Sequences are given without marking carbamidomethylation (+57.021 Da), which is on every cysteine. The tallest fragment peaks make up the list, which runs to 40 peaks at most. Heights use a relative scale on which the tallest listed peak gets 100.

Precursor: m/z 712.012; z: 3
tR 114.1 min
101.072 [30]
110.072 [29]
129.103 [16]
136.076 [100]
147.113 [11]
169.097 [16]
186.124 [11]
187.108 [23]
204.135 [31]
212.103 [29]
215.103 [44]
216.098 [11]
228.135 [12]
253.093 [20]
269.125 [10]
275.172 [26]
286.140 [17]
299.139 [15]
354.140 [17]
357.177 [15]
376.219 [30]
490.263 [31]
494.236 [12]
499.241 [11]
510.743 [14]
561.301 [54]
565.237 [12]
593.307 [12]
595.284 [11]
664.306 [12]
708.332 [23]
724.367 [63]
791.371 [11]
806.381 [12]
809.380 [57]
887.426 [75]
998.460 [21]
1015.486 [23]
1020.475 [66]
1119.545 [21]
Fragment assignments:
101.072 imm. Q
110.072 imm. H
129.103 y1-H2O
136.076 imm. Y
147.113 y1
186.124 y2-H2O
187.108 a2
204.135 y2
212.103 int(PN)
215.103 b2
216.098 int(NT)
228.135 int(VQ)
253.093 int(HD)
275.172 y3
286.140 b3
354.140 int(HDT)
357.177 b4
376.219 y4
490.263 y5
499.241 y9-H2O++
510.743 b10++
561.301 y6
593.307 b6
708.332 b7
724.367 y7
791.371 b8-H2O
809.380 b8
887.426 y8
998.460 y9-NH3
1015.486 y9
1020.475 b10
1119.545 b11
Top candidate: VDAAVHDTPNVQYYANTAGK, probability 99%
Modifications: none
Molecular formula: C93H140N26O32
Explained intensity: 90%
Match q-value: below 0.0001
Neutral mass: 2133.014 Da

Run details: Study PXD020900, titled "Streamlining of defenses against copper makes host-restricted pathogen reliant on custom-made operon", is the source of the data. Sample from Bordetella bronchiseptica. The sample: material: cells; medium: Stainer-Scholte medium. The digesting enzyme was trypsin. Which instrument? Q Exactive.